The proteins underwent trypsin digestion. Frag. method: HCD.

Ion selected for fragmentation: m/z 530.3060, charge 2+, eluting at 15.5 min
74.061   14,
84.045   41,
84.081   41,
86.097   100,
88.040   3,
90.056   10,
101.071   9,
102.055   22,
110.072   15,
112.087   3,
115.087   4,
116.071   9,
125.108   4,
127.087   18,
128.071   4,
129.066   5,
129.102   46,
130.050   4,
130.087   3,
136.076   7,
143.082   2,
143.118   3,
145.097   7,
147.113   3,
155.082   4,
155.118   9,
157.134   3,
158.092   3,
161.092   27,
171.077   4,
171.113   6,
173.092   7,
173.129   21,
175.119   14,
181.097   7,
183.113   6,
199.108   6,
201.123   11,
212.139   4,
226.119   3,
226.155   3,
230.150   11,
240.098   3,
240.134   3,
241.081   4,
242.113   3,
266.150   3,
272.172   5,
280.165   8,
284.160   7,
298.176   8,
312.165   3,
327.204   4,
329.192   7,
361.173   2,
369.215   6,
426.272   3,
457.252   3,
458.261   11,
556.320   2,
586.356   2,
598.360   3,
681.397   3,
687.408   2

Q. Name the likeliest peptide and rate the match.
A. LSTATKPTVAA
Estimated confidence: secure, 98%

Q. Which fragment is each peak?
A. 74.061 (immonium T), 84.081 (immonium K-17), 86.097 (immonium L/I), 90.056 (y1), 143.082 (y2-18), 161.092 (y2), 173.129 (a2), 183.113 (b2-18), 201.123 (b2), 280.165 (int. PTV-18), 284.160 (b3-18), 298.176 (int. PTV), 327.204 (int. TKP), 361.173 (int. STAT), 369.215 (int. PTVA), 426.272 (int. KPTV), 458.261 (y5), 586.356 (y6), 681.397 (b7-18), 687.408 (y7)